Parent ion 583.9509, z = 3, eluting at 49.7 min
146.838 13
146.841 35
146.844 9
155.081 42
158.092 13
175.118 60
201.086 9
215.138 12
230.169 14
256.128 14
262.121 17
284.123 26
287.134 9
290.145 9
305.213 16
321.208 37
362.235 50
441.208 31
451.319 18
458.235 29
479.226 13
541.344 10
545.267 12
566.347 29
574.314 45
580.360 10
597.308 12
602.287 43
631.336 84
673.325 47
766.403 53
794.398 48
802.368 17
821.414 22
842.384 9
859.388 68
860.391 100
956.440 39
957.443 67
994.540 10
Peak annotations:
m/z 175.118: y1
m/z 458.235: y4
m/z 545.267: y5
m/z 602.287: y6
m/z 673.325: y7
m/z 802.368: y8
m/z 859.388: y9
m/z 956.440: y10
m/z 362.235: b1
m/z 574.314: b3
m/z 631.336: b4
m/z 794.398: b5
m/z 158.092: y1-NH3
m/z 287.134: y2-NH3
m/z 441.208: y4-NH3
m/z 766.403: a5
m/z 155.081: internal-PG
m/z 201.086: internal-EA
m/z 284.123: internal-PGE
m/z 305.213: tag ion
Best candidate: [TMTpro]-GPDGYPGEAGSPGER (very high, 99%)
PTMs: a TMTpro tag on the N-terminus; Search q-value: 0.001; Precursor neutral mass: 1748.831 Da

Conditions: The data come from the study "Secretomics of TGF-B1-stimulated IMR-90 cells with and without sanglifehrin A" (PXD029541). Source organism: Homo sapiens. Recorded for this sample: strain: IMR-90; material: lung fibroblast culture supernatant (secretome); method: TMT multiplexed, Orbitrap Fusion Lumos; extract: tryptic peptides. Cleaved with trypsin.